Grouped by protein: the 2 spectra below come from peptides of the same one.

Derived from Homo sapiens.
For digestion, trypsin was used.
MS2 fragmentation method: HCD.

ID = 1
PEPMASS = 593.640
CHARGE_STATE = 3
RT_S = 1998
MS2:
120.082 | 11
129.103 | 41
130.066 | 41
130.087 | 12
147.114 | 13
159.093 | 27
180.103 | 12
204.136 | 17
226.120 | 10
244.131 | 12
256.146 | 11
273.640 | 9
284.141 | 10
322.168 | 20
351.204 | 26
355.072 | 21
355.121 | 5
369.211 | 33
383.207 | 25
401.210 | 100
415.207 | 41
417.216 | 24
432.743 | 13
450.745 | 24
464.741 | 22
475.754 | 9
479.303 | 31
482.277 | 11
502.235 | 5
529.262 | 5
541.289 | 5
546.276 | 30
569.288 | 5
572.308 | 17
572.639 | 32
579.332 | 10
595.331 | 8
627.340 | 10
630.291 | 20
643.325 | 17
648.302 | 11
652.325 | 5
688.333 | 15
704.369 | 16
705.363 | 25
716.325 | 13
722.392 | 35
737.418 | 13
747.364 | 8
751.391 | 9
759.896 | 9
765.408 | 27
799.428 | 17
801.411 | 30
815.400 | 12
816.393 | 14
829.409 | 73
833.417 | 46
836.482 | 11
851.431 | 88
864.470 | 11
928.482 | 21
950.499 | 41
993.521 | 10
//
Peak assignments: 147.114 -> y1, 204.136 -> y2, 351.204 -> y3, 479.303 -> y4, 722.392 -> y6, 851.431 -> y7, 950.499 -> y8, 475.754 -> y8^2, 759.896 -> y12^2, 833.417 -> y13^2, 546.276 -> b4, 273.640 -> b4^2, 643.325 -> b5, 322.168 -> b5^2, 829.409 -> b6, 415.207 -> b6^2, 928.482 -> b7, 464.741 -> b7^2, 529.262 -> b8^2, 129.103 -> y1-18, 130.087 -> y1-17, 704.369 -> y6-18, 705.363 -> y6-17, 417.216 -> y7-18^2, 751.391 -> y12-17^2, 482.277 -> b4-64, 579.332 -> b5-64, 765.408 -> b6-64, 993.521 -> b8-64, 801.411 -> a6, 572.308 -> precursor-64^3, 244.131 -> int. DK, 256.146 -> int. PW-28, 284.141 -> int. PW, 383.207 -> int. REP, 569.288 -> int. REPW, 120.082 -> immonium F, 159.093 -> immonium W, 572.639 -> precursor-64^3+i
Top hit: IM(ox)REPWVEQDKFGK
Confidence: confident, 99%
Other candidates: none close

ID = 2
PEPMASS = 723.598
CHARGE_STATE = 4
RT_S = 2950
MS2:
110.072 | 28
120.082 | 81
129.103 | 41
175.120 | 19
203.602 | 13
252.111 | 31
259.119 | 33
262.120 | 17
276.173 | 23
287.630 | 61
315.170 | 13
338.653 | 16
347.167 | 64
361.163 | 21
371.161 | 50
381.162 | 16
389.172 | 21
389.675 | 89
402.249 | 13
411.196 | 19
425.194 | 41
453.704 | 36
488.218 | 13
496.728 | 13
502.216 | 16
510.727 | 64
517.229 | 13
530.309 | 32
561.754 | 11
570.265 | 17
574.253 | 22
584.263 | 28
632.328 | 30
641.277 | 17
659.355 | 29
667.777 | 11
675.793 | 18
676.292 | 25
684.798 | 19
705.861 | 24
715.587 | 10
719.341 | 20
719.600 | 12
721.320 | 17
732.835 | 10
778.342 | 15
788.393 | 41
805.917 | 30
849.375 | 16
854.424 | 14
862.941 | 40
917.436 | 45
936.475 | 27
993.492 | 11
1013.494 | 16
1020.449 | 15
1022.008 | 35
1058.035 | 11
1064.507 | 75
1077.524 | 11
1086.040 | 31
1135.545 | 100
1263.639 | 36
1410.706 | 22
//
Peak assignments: 175.120 -> y1, 402.249 -> y3, 530.309 -> y4, 659.355 -> y5, 788.393 -> y6, 917.436 -> y7, 1064.507 -> y8, 1135.545 -> y9, 1263.639 -> y10, 632.328 -> y10^2, 1410.706 -> y11, 705.861 -> y11^2, 805.917 -> y13^2, 862.941 -> y14^2, 936.475 -> y15^2, 993.492 -> y16^2, 1022.008 -> y17^2, 1086.040 -> y19^2, 252.111 -> b2, 389.172 -> b3, 517.229 -> b4, 259.119 -> b4^2, 574.253 -> b5, 287.630 -> b5^2, 721.320 -> b6, 361.163 -> b6^2, 778.342 -> b7, 389.675 -> b7^2, 849.375 -> b8, 425.194 -> b8^2, 453.704 -> b9^2, 1020.449 -> b10, 510.727 -> b10^2, 584.263 -> b11^2, 641.277 -> b12^2, 684.798 -> b13^2, 854.424 -> y14-17^2, 1013.494 -> y17-17^2, 1077.524 -> y19-17^2, 371.161 -> b3-18, 381.162 -> b7-17^2, 502.216 -> b10-17^2, 675.793 -> b13-18^2, 676.292 -> b13-17^2, 732.835 -> b14-17^2, 719.341 -> precursor-17^4, 262.120 -> int. NF, 276.173 -> int. FK, 315.170 -> int. NSL, 110.072 -> immonium H, 120.082 -> immonium F
Top hit: HNHQGFGAGNFNSLFKAFEEEQNLR
Confidence: confident, 99%
Other candidates: none close

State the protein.
4-hydroxyphenylpyruvate dioxygenase (HPD, P32754).

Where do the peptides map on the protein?
IMREPWVEQDKFGK (117-130), HNHQGFGAGNFNSLFKAFEEEQNLR (354-378).

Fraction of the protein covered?
Of the 393 residues in the protein, the peptides cover 39, or 10%.